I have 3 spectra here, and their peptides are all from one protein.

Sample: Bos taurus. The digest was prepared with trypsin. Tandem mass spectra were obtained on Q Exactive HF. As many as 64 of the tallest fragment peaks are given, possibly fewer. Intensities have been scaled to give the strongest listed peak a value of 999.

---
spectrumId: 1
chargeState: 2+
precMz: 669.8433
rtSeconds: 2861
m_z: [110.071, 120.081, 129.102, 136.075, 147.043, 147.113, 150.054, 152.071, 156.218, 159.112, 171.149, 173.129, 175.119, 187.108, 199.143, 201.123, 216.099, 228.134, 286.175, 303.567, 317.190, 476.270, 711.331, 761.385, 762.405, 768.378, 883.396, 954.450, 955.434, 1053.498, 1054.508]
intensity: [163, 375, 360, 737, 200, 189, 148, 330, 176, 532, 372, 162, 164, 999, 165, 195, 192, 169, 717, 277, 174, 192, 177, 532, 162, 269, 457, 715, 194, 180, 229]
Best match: SVVVAN(+0.98)YEESIK (99%)
Peak identities:
| m/z | ion |
|---|---|
| 147.113 | y1 |
| 476.270 | y4 |
| 768.378 | y6 |
| 883.396 | y7 |
| 954.450 | y8 |
| 1053.498 | y9 |
| 187.108 | b2 |
| 286.175 | b3 |
| 129.102 | y1-H2O |
| 159.112 | a2 |
| 171.149 | int. VV-CO |
| 173.129 | int. SI-CO |
| 199.143 | int. VV |
| 201.123 | int. SI |
| 136.075 | Imm-Y |
| 1054.508 | y9 13C |

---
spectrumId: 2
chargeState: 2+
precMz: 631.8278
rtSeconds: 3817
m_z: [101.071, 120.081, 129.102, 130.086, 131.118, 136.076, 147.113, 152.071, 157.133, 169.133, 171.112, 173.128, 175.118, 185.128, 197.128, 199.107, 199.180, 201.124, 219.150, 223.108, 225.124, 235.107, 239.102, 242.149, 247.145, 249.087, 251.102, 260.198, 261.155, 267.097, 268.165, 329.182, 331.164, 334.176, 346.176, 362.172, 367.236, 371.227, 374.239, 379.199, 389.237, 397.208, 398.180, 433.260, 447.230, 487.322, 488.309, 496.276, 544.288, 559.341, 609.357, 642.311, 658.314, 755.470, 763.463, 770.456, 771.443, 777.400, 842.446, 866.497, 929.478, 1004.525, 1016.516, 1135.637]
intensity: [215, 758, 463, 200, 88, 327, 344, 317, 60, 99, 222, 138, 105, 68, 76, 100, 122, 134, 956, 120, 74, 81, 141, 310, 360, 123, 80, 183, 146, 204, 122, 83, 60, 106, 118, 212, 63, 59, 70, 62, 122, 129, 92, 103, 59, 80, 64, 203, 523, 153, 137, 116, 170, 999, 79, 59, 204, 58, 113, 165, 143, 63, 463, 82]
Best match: VFSSALNPWNK (99%)
Peak identities:
| m/z | ion |
|---|---|
| 147.113 | y1 |
| 261.155 | y2 |
| 447.230 | y3 |
| 544.288 | y4 |
| 842.446 | y7 |
| 929.478 | y8 |
| 1016.516 | y9 |
| 247.145 | b2 |
| 334.176 | b3 |
| 129.102 | y1-H2O |
| 130.086 | y1-NH3 |
| 219.150 | a2 |
| 398.180 | int. NPW |
| 120.081 | Imm-F |

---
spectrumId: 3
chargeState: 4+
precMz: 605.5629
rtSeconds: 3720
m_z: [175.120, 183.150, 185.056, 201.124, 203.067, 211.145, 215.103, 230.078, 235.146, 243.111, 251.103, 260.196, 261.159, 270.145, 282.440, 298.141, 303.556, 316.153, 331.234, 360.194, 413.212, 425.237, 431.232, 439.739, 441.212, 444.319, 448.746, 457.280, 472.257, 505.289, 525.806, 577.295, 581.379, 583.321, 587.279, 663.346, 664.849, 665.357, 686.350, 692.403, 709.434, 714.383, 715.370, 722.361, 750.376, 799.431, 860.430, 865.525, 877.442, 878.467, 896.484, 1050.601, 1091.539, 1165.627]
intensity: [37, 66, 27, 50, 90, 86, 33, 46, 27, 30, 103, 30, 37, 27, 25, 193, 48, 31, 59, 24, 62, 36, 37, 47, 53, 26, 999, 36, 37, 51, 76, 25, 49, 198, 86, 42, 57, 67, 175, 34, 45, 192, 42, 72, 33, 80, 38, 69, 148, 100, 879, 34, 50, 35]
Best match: KSQIQEYVDYN(+0.98)GGAGVQHIALK (99%)
Peak identities:
| m/z | ion |
|---|---|
| 260.196 | y2 |
| 331.234 | y3 |
| 444.319 | y4 |
| 581.379 | y5 |
| 709.434 | y6 |
| 865.525 | y8 |
| 1050.601 | y11 |
| 525.806 | y11++ |
| 1165.627 | y12 |
| 583.321 | y12++ |
| 664.849 | y13++ |
| 722.361 | y14++ |
| 457.280 | b4 |
| 714.383 | b6 |
| 877.442 | b7 |
| 1091.539 | b9 |
| 692.403 | y6-NH3 |
| 230.078 | int. N(+0.98)GG |
| 665.357 | y13++ 13C |

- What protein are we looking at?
  4-hydroxyphenylpyruvate dioxygenase (HPD, Q5EA20).

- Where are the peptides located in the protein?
  VFSSALNPWNK (70-80), SVVVANYEESIK (226-237), KSQIQEYVDYNGGAGVQHIALK (249-270).

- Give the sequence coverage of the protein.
  A total of 45 of 393 residues (11%).